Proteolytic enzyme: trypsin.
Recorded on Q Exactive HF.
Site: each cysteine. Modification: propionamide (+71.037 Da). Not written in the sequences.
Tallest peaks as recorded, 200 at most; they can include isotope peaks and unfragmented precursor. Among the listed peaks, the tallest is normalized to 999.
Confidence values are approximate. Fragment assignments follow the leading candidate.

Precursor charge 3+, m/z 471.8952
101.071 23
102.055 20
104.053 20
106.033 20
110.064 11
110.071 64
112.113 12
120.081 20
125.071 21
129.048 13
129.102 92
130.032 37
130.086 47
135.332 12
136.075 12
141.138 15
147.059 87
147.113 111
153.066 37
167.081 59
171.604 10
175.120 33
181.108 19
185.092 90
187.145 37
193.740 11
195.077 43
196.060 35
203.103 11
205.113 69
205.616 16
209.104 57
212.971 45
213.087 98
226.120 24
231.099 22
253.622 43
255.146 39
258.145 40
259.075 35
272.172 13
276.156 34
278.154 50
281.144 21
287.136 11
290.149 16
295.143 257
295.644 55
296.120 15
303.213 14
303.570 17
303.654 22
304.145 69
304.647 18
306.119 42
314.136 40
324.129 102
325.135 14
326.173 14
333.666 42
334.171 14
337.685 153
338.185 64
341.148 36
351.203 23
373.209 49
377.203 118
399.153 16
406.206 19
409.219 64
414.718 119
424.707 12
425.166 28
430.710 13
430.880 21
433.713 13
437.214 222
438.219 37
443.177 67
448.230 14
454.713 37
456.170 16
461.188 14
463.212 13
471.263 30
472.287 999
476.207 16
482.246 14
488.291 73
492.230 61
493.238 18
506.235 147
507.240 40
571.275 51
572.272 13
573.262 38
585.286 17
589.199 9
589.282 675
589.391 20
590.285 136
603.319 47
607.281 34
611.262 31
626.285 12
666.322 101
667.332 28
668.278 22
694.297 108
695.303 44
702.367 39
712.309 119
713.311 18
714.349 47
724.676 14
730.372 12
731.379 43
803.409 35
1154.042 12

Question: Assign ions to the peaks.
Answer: 147.11 [y1]; 276.16 [y2]; 377.20 [y3]; 492.23 [y4]; 589.28 [y5]; 295.14 [y5++]; 702.37 [y6]; 803.41 [y7]; 209.10 [b2]; 324.13 [b3]; 437.21 [b4]; 611.26 [b5]; 712.31 [b6]; 129.10 [y1-H2O]; 130.09 [y1-NH3]; 258.15 [y2-H2O]; 571.28 [y5-H2O]; 306.12 [b3-H2O]; 694.30 [b6-H2O]; 181.11 [a2]; 409.22 [a4]; 185.09 [internal PD-CO]; 203.10 [internal TE-CO]; 213.09 [internal PD]; 231.10 [internal TE]; 314.14 [internal PDT]; 326.17 [internal LPD]; 443.18 [internal PDTE]; 102.06 [immonium E]; 110.07 [immonium H]; 295.64 [y5++ iso1]; 325.14 [b3 iso1]; 438.22 [b4 iso1]; 493.24 [y4 iso1]; 590.29 [y5 iso1]; 695.30 [b6-H2O iso1]; 713.31 [b6 iso1]

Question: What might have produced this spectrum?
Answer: HADICTLPDTEK
Conf.: 99%

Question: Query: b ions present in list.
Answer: b2, b3, b4, b5 and b6.

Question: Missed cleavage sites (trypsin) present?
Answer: No, none.